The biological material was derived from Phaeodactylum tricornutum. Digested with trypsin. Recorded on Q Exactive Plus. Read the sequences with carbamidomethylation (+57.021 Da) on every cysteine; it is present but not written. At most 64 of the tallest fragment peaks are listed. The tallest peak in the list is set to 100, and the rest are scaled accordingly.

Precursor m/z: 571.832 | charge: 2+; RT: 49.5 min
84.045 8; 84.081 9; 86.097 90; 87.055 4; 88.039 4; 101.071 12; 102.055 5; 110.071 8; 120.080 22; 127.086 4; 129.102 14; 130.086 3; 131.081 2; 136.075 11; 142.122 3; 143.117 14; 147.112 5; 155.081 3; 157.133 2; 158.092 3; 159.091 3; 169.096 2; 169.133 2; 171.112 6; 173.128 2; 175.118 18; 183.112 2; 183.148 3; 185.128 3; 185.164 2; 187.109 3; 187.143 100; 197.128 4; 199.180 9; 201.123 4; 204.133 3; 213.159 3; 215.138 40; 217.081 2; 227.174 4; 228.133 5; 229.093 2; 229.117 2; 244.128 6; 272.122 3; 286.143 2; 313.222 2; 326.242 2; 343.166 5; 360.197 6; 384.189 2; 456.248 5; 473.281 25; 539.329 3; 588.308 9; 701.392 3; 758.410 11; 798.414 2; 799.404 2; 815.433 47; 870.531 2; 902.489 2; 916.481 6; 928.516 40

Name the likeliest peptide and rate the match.
TIIGGLDIGQR (0.99)

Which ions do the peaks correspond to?
imm Q-NH3	84.045
imm L/I	86.097
imm D	88.039
imm Q	101.071
int. IG-CO	143.117
y1-NH3	158.092
int. IG	171.112
y1	175.118
a2	187.143
b2-H2O	197.128
int. II-CO	199.180
int. LD-CO	201.123
b2	215.138
int. II	227.174
int. IGG	228.133
int. LD	229.117
y5-NH3++	286.143
y3	360.197
y4	473.281
y5	588.308
y6	701.392
y7	758.410
y8-NH3	798.414
y8	815.433
y9	928.516

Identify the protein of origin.
Alpha,alpha-trehalose-phosphate synthase (UDP-forming) (PTTT1_LOCUS41635, A0A8J9XAP8), residues 363 to 373.

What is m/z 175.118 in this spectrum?
The ion y1 accounts for m/z 175.118: the last residue (R), charge 1+.

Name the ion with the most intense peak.
You are looking at a2 at m/z 187.143, which corresponds to the first 2 residues (TI), charge 1+, minus CO.

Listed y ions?
y1, y3, y4, y5, y6, y7, y8 and y9.